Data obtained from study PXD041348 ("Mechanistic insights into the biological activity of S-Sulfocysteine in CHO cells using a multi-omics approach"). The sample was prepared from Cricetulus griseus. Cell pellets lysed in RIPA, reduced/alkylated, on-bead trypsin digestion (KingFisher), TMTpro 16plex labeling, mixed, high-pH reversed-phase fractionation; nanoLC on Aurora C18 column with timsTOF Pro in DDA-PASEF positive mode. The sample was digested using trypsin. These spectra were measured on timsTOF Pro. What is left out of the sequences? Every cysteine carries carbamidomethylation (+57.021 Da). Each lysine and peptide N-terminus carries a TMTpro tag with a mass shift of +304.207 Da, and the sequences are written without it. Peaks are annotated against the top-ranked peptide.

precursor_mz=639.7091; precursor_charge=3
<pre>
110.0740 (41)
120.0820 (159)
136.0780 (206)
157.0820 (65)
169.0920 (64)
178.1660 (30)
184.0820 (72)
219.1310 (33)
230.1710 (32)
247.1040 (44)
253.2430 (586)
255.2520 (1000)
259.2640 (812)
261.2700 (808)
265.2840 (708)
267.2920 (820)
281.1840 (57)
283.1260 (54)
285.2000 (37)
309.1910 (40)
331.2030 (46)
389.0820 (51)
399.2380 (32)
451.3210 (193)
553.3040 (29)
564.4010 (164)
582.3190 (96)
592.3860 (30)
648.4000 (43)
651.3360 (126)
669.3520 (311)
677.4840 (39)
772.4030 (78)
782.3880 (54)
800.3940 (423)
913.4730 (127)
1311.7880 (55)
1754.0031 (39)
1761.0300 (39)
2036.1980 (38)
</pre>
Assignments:
| m/z | ion |
|---|---|
| 451.32 | y1 +K |
| 564.40 | y2 +L |
| 677.48 | y3 +L |
| 582.32 | b2 +NY |
| 669.35 | b3 +S |
| 800.39 | b4 +M |
| 913.47 | b5 +I |
| 651.34 | b3-H2O |
| 782.39 | b4-H2O |
| 136.08 | imm(Y) |
What it could be: {"NYSMIVNNLLK": "99%"}
PTMs: only the fixed ones | Molecular formula: C74[13C]14H147N17[15N]4O23S | Theoretical neutral mass: 1916.1050 Da | Precursor error: +0.2 ppm | Intensity explained: 23% | Cleavages seen: 7 of 10